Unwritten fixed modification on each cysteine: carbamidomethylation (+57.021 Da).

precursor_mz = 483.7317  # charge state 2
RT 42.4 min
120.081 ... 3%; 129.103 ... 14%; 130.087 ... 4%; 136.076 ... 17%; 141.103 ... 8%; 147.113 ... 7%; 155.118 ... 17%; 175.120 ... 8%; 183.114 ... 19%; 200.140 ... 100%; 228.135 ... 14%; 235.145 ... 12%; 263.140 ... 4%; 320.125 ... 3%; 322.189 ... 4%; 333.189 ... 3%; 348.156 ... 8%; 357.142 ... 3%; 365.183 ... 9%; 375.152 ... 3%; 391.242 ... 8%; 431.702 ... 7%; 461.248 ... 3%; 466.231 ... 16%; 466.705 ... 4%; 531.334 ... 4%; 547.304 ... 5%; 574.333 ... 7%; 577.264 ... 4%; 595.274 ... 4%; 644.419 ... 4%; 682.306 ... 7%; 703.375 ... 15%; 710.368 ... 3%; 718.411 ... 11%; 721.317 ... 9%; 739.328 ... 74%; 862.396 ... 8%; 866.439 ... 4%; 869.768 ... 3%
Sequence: NIGSETW[+31.9898]K
Confidence in the match: 90%
Also possible: n/a
Modified residues: dioxidation on W7
Theoretical neutral mass: 965.4454 Da
Precursor mass error: +3.5 ppm
Share of listed intensity explained: 60%
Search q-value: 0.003
Source protein: Interleukin-13 receptor subunit alpha-2 (IL13RA2, Q14627)
Precursor neutral mass: 965.449 Da
Order not fixed by the main ion series: N1-I2
Explained peaks:
120.081 ... 3% [n/a]; 129.103 ... 14% [y1-H2O]; 130.087 ... 4% [y1-NH3]; 136.076 ... 17% [n/a]; 141.103 ... 8% [n/a]; 147.113 ... 7% [y1]; 155.118 ... 17% [n/a]; 175.120 ... 8% [n/a]; 183.114 ... 19% [n/a]; 200.140 ... 100% [a2]; 228.135 ... 14% [b2]; 235.145 ... 12% [n/a]; 263.140 ... 4% [n/a]; 320.125 ... 3% [internal TW[+31.9898]]; 322.189 ... 4% [n/a]; 333.189 ... 3% [n/a]; 348.156 ... 8% [y2-NH3]; 357.142 ... 3% [n/a]; 365.183 ... 9% [y2]; 375.152 ... 3% [internal GSET]; 391.242 ... 8% [n/a]; 431.702 ... 7% [n/a]; 461.248 ... 3% [n/a]; 466.231 ... 16% [y3]; 466.705 ... 4% [n/a]; 531.334 ... 4% [n/a]; 547.304 ... 5% [n/a]; 574.333 ... 7% [n/a]; 577.264 ... 4% [y4-H2O]; 595.274 ... 4% [y4]; 644.419 ... 4% [n/a]; 682.306 ... 7% [y5]; 703.375 ... 15% [n/a]; 710.368 ... 3% [n/a]; 718.411 ... 11% [n/a]; 721.317 ... 9% [y6-H2O]; 739.328 ... 74% [y6]; 862.396 ... 8% [n/a]; 866.439 ... 4% [n/a]; 869.768 ... 3% [n/a]

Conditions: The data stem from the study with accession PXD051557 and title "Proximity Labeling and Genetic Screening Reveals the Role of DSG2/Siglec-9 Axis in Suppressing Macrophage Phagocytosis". The origin of the sample is Homo sapiens. Experimental condition: strain: A375 melanoma cell line; material: cells; extract: streptavidin enrichment of biotinylated proteins. Proteins were digested with trypsin. Fragment spectra were generated by HCD and measured on Q Exactive.